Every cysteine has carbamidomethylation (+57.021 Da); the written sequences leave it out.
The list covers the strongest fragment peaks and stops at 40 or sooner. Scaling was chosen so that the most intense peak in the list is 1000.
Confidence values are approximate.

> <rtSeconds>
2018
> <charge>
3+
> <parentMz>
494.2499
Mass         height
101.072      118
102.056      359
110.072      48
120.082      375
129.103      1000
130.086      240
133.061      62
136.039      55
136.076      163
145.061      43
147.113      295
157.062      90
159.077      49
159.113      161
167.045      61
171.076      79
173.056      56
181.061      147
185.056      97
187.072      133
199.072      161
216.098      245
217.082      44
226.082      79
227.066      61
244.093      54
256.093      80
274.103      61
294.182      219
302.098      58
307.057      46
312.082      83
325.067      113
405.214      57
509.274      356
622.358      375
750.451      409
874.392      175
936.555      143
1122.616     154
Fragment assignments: y1-H2O+ = 129.103 | y6+ = 750.451 | Imm-F = 120.082 | y5+ = 622.358 | Imm-E = 102.056 | y4+ = 509.274 | y1+ = 147.113 | a2+ = 216.098 | y1-NH3+ = 130.086 | y2+ = 294.182 | internal ES-H2O = 199.072 | y10+ = 1122.616 | y8+ = 936.555 | internal GE = 187.072 | Imm-Q = 101.072 | internal GES-H2O = 256.093 | b2-H2O+ = 226.082 | internal GES = 274.103 | b2-NH3+ = 227.066 | internal EDG = 302.098 | y3-NH3+ = 405.214 | internal DG = 173.056 | b2+ = 244.093 | internal GE-CO = 159.077 | internal ES = 217.082 | internal DG-CO = 145.061
Sequences that fit:
  NEDGESVKLSQFK (prob. 99%)
Calculated monoisotopic mass: 1479.7205 Da
Mass error: +4.9 ppm
Backbone bonds with an ion: 8 of 12
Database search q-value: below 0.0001
Observed mass: 1479.728 Da
Residues the ladder does not order: N1-E2, G4-E5, S6-V7, S10-Q11

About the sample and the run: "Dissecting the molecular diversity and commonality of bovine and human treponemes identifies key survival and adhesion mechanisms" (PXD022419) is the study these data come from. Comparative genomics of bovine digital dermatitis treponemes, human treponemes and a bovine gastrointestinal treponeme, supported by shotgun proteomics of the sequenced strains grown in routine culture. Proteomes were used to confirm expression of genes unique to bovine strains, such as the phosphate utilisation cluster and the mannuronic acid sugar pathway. Experimental condition: material: cell pellet. Proteolysis was carried out with trypsin. These spectra were measured on Q Exactive.